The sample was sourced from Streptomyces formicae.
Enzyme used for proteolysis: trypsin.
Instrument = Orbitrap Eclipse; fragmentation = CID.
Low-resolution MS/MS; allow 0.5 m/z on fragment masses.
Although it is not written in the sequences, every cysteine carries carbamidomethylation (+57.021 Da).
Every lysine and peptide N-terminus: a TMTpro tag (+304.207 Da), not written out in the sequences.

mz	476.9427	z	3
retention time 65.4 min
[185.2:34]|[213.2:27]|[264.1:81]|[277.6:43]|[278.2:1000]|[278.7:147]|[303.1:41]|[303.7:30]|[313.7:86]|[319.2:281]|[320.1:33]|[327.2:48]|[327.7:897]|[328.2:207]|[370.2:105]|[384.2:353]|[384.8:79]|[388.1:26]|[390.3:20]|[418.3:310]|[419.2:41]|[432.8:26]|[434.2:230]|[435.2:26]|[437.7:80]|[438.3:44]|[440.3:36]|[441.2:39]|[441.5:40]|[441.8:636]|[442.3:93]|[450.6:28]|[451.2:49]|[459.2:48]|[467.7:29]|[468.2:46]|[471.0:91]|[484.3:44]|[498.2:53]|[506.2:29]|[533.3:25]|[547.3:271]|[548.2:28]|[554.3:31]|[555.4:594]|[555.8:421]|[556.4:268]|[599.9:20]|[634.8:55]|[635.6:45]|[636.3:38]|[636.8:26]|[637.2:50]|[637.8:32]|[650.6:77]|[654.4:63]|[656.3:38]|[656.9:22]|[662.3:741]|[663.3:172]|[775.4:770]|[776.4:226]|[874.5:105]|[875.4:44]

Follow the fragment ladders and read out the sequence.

Precursor record: m/z 476.9427 | charge 3+ | neutral mass 1427.806 Da.

y series (read from the C-terminus; start 19.018, water plus a proton):
y(n) 319.2: +300.2 = a gap (could be H + Y, or N + W, in either order)
y(n) 434.2: +115.0 = D
y(n) 547.3: +113.1 = L/I
y(n) 662.3: +115.0 = D
y(n) 775.4: +113.1 = L/I
y(n) 874.5: +99.1 = V
Interval from the last y ion to the full peptide (MH+): 554.3 = a gap (could be H + L/I, or S + Y, after taking off the terminal +304.21, in either order)

b series from the N-terminal end, starting value H+ (1.007):
b1 418.3: +417.3 = L/I with the terminal +304.21
b2 555.4: +137.1 = H
b3 654.4: +99.0 = V

The steps fix LHVLDLD[300.2], where a mass stands for residues that they leave open. Read L as L or I.

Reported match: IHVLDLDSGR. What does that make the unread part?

SGR accounts for the 300.2 gap (calc. 300.155).
Total: 1427.806 Da calculated, 1427.806 Da from the precursor.

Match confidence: high
Annotation:
278.2 → b2^2
319.2 → y3
327.7 → b3^2
384.2 → b4^2
390.3 → a1
418.3 → b1
419.2 → b1+i
434.2 → y4
435.2 → y4+i
437.7 → y8^2
441.8 → b5^2
471.0 → p-18^3
506.2 → y9^2
547.3 → y5
548.2 → y5+i
555.4 → b2
555.8 → b7^2
654.4 → b3
662.3 → y6
663.3 → y6+i
775.4 → y7
776.4 → y7+i
874.5 → y8
875.4 → y8+i